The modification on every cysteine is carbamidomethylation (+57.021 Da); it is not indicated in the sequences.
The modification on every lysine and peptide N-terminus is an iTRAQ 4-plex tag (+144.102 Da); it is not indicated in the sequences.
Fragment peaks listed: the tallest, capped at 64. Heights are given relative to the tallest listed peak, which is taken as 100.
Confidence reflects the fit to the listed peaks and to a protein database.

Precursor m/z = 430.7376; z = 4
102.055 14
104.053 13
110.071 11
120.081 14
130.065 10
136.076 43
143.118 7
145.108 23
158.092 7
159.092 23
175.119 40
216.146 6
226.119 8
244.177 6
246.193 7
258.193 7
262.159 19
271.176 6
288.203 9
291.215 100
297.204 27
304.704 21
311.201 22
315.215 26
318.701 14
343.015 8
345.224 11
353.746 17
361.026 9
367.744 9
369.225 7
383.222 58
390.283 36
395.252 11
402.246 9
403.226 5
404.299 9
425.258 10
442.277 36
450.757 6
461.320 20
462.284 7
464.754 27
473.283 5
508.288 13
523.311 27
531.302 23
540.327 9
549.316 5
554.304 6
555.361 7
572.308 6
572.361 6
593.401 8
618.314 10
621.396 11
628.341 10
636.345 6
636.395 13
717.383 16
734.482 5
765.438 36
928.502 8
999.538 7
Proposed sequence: IHQIEYAMEAVK, 0.99
Molecular formula: C72[13C]6H126N18[15N]2O21S; Calculated monoisotopic mass: 1718.9269 Da; Error: -3.3 ppm; Share of listed intensity explained: 48%; Cleavages seen: 10 of 11; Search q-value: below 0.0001; Species: Mus musculus; Neutral mass: 1718.921 Da; Residues whose order the peaks leave open: M8-E9
Fragment matches: 291.215 y1, 383.222 b5 2+, 136.076 imm. Y, 390.283 y2, 765.438 b5, 464.754 b6 2+, 523.311 b3, 145.108 cleaved tag, 461.320 y3, 262.159 b3 2+, 318.701 b4 2+, 102.055 imm. E, 104.053 imm. M, 636.395 b4, 395.252 b2, 110.071 imm. H, 928.502 b6, 999.538 b7, 258.193 b1

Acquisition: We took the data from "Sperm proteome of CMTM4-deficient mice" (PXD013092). Sample: Mus musculus. Pooled sperm proteins reduced with DTT, alkylated with iodoacetamide, trypsin digested overnight, iTRAQ labelled; analysed on a Q Exactive. The sample: material: sperm; itraq mix: Cmtm4 knockout and wild type. The proteins had been digested by trypsin. Instrument | Q Exactive.